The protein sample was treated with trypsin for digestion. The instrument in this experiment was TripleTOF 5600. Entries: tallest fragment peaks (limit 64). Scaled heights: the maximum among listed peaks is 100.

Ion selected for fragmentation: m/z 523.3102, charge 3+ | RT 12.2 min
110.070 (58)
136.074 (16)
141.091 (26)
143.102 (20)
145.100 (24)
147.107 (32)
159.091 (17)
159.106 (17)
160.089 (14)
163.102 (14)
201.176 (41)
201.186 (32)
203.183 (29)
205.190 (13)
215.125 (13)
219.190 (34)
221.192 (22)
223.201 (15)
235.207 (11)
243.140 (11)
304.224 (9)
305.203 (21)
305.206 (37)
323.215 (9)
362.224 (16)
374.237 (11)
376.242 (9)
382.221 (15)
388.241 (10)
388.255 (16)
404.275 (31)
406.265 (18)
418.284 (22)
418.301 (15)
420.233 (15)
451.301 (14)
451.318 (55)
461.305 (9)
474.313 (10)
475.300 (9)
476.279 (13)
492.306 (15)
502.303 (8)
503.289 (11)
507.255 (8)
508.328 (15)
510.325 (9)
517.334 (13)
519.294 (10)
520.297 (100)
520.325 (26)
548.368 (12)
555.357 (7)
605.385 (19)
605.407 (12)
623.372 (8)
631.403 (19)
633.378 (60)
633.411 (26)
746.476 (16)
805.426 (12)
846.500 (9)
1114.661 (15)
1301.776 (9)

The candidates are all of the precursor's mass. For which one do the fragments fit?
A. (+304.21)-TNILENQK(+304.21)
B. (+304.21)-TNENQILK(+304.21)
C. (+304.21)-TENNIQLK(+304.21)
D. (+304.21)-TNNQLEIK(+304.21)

(+304.21)-TNILENQK(+304.21) (A). b and y ions matched in the spectrum: 5 for A, 3 for B, 2 for C and 3 for D.

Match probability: 95%
Peak identities: b1 406.265, y1 451.318, a2 492.306, b2 520.297, a3 605.385, b3 633.378, b4 746.476, y4-NH3 805.426